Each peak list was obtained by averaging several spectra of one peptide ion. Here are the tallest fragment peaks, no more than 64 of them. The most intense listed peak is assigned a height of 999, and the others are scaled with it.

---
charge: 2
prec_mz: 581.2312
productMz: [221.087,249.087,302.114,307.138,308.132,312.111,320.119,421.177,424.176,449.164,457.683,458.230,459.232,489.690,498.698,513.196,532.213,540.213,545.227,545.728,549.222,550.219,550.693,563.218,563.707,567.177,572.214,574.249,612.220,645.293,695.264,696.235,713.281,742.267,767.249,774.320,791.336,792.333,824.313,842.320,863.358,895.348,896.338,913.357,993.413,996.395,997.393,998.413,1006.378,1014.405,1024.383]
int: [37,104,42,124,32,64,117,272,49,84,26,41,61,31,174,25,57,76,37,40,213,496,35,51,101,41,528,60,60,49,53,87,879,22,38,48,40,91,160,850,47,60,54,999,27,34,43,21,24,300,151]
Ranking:
  M[Oxidation]TAEYENC[Carbamidomethyl]K: confident
PTMs: oxidation on M1 and carbamidomethylation on C8 | Chemical formula: C46H72N12O19S2 | Theoretical neutral mass: 1160.4478 Da
Fragment annotation:
mz,ion
221.087,a2
249.087,b2
302.114,b3-H2O
307.138,y2
320.119,b3
421.177,y3
449.164,b4
498.698,y8-H2O++
532.213,y4-H2O
549.222,prec-CH4SO++
550.219,y4
567.177,int YENC[Carbamidomethyl]
572.214,prec-H2O++
612.220,b5
695.264,y5-H2O
713.281,y5
824.313,y6-H2O
842.320,y6
895.348,y7-H2O
896.338,y7-NH3
913.357,y7
996.395,y8-H2O
1014.405,y8

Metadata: Origin (species): Zea mays. Fragmentation type: CID.